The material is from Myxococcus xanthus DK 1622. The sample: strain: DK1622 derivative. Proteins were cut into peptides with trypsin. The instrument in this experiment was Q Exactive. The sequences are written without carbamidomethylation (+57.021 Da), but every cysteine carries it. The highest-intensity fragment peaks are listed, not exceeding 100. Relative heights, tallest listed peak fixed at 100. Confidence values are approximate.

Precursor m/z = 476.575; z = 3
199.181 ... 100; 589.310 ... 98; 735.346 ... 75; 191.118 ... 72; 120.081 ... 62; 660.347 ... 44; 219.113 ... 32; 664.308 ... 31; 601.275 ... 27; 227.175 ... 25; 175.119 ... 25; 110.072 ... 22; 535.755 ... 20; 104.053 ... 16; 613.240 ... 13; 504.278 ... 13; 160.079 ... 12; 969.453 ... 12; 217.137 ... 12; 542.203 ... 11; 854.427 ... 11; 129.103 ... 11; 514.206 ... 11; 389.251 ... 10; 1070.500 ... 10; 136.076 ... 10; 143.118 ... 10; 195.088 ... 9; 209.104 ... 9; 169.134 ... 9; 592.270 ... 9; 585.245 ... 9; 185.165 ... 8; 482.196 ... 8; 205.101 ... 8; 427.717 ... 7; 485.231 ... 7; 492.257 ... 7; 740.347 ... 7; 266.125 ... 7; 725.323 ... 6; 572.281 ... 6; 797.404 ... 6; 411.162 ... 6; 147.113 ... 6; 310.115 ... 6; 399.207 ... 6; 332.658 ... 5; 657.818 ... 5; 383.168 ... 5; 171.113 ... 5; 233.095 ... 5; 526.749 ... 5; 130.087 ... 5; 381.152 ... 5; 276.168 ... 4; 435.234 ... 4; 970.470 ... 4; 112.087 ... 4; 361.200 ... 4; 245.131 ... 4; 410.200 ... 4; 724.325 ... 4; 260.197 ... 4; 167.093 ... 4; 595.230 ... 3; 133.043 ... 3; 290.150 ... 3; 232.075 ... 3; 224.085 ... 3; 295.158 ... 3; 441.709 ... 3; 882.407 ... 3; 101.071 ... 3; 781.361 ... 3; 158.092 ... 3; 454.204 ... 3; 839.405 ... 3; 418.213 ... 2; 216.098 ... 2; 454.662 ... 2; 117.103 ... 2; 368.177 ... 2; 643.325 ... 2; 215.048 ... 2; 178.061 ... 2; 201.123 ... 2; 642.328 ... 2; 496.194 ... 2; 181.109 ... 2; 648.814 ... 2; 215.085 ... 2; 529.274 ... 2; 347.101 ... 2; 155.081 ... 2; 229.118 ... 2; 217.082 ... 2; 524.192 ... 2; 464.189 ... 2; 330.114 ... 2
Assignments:
- y1, 175.119
- y3, 435.234
- y4, 492.257
- y5, 589.310
- y5++, 295.158
- y6, 660.347
- y7, 797.404
- y7++, 399.207
- y8, 854.427
- y8++, 427.717
- y9, 969.453
- y9++, 485.231
- y10, 1070.500
- y10++, 535.755
- y11++, 601.275
- y12++, 657.818
- b2, 227.175
- b8, 839.405
- y1-NH3, 158.092
- y3-NH3, 418.213
- y5-NH3, 572.281
- y6-NH3, 643.325
- y10-H2O++, 526.749
- y11-H2O++, 592.270
- y12-H2O++, 648.814
- a2, 199.181
- int(PG), 155.081
- int(GH-CO), 167.093
- int(HA-CO), 181.109
- int(GH), 195.088
- int(MT-CO), 205.101
- int(HA), 209.104
- int(MT-H2O), 215.085
- int(TD), 217.082
- int(IM-CO), 217.137
- int(MT), 233.095
- int(IM), 245.131
- int(GHA), 266.125
- int(DGH), 310.115
- int(DGHA), 381.152
- int(TDGH), 411.162
- immonium M, 104.053
- immonium H, 110.072
- immonium R-NH3, 112.087
- immonium Y, 136.076
Top hit: IIMTDGHAPGPYR (very strong, 99%)
PTMs: none
Elemental formula: C63H98N18O18S
Theoretical neutral mass: 1426.7027 Da
Explained intensity: 53%
Cleavages seen: 11 of 12
Taxon: Myxococcus xanthus
Measured neutral mass: 1426.703 Da
Order not fixed by the main ion series: P11-Y12
Apparently also in the isolation window: AFACDLTR/2 at m/z 477.23, with b2 219.113, y2 276.168, b3 290.150, y3 389.251, y4 504.278, y5 664.308, y6 735.346